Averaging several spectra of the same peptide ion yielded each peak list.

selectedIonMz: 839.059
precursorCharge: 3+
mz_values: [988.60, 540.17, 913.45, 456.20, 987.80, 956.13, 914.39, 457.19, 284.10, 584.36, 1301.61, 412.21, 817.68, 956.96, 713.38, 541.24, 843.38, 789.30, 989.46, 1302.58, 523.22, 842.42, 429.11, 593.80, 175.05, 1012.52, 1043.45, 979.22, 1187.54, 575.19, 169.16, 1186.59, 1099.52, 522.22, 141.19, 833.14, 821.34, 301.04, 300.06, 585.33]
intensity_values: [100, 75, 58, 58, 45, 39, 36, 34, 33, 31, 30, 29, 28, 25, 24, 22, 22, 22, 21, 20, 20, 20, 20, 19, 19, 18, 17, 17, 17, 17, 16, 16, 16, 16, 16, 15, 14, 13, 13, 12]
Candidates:
- PADQQPSDM(ox)Q(deam)VDSSVAEEKPAIR | 98%
Modifications: oxidation on M9 and deamidation on Q10
Chemical formula: C103H167N29O42S
Calculated mass: 2514.1544 Da
Share of listed intensity explained: 68%
Order taken from the database: P1-A2, P6-V11, P20-I22
Fragment assignments:
169.16,b2
175.05,y1
284.10,b3
412.21,b4
456.20,y4
522.22,b5-18
523.22,b5-17
540.17,b5
541.24,b5+i
584.36,y5
585.33,y5+i
593.80,y11(2+)
713.38,y6
821.34,b8-18
833.14,prec-18(3+)
842.42,y7
913.45,y8
914.39,y8+i
988.60,y18(2+)
1012.52,y9
1043.45,y19-18(2+)
1099.52,y10
1186.59,y11
1301.61,y12
1302.58,y12+i

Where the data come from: Derived from Zea mays. Fragmentation was done with HCD. Fragment masses are of low resolution, good to about 0.5 m/z.